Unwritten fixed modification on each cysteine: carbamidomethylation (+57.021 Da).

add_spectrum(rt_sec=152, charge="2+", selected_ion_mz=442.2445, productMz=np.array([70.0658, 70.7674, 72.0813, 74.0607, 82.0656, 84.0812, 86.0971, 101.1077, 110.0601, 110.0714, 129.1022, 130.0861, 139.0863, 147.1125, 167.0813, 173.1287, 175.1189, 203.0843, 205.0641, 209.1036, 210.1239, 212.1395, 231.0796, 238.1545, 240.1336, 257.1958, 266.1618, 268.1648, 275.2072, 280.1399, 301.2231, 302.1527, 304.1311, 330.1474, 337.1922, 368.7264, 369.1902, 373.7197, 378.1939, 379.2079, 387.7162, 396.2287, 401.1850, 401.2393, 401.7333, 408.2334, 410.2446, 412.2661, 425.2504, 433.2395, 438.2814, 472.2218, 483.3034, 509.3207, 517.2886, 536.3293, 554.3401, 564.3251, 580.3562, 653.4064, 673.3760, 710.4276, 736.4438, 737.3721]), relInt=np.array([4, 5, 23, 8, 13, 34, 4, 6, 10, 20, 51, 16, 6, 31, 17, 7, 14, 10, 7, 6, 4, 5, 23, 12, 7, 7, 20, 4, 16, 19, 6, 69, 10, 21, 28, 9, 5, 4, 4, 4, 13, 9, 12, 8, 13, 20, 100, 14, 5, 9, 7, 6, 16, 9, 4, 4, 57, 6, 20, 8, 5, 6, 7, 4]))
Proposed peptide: (+26.02)-M(+15.99)GVAAHKK 0.85 / other 0.15
Calculated monoisotopic mass: 882.4746 Da
Error: -0.1 ppm
Cleavages seen: 7 of 7
Neutral mass: 882.474 Da
Peak identities:
y1	147.1125
y2	275.2072
y3	412.2661
y4	483.3034
y5	554.3401
y6	653.4064
y7	710.4276
b2	231.0796
b3	330.1474
b4	401.1850
b5	472.2218
b7	737.3721
b7(2+)	369.1902
y1-H2O	129.1022
y1-NH3	130.0861
y2-H2O	257.1958
b2-CH4SO	167.0813
b7-CH4SO	673.3760
a2	203.0843
a3	302.1527
parent-CH4SO(2+)	410.2446
parent-H2O(2+)	433.2395
internal AAH	280.1399
internal VAAH	379.2079
internal AAHK	408.2334
immonium V	72.0813
immonium K-NH3	84.0812
immonium K	101.1077
immonium H	110.0714

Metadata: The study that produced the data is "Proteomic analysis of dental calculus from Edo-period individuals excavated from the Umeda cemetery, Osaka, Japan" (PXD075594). organism=Homo sapiens. Enzyme: trypsin. MS/MS on Q Exactive Plus, fragmentation by HCD.